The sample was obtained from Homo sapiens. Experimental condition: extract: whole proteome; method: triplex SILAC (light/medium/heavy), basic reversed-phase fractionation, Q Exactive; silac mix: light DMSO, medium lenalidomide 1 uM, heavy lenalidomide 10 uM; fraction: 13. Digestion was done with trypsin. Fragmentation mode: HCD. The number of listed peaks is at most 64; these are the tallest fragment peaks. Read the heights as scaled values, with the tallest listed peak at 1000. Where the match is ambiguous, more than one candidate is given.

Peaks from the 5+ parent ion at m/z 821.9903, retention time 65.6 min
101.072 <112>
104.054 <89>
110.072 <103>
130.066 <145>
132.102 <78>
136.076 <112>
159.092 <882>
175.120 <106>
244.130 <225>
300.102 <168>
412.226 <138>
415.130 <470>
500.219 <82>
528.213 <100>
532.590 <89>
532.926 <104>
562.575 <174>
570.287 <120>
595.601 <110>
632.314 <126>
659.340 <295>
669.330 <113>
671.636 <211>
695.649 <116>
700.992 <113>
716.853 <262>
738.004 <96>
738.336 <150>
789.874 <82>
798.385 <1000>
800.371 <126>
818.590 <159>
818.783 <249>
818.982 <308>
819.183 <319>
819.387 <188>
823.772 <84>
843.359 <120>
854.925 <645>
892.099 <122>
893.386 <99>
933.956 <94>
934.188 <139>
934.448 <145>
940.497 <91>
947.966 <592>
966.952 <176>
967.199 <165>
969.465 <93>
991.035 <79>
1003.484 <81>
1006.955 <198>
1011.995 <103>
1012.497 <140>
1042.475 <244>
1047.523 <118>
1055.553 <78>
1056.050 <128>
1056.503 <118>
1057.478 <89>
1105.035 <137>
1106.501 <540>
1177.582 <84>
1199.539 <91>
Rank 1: SGVMSEKDHMVTMHDVLDAQWLYDNHKDESYLRR
Estimated confidence: 0.90
Modifications: none
Calculated mass: 4104.8881 Da
Share of listed intensity explained: 64%
Cleavages seen: 13 of 33
Fragment annotation:
ion	m/z
immonium Q	101.072
immonium M	104.054
immonium H	110.072
immonium Y	136.076
immonium W	159.092
y1	175.120
b3	244.130
y6^2	412.226
y12^3	532.590
y12^3 13C	532.926
b15^3	562.575
y13^3	570.287
b16^3	595.601
y14^3	632.314
y10^2	659.340
b18^3	671.636
y11^2	716.853
b20^3	738.004
b20^3 13C	738.336
y12-NH3^2	789.874
y12^2	798.385
prec-NH3^5	818.590
b15^2	843.359
y13^2	854.925
y14^2	947.966
y15-NH3^2	1003.484
b18^2	1006.955
y15^2	1011.995
y15^2 13C	1012.497
b19^2	1042.475
y16^2	1047.523
y17^2	1105.035
b20^2	1106.501
b21^2	1199.539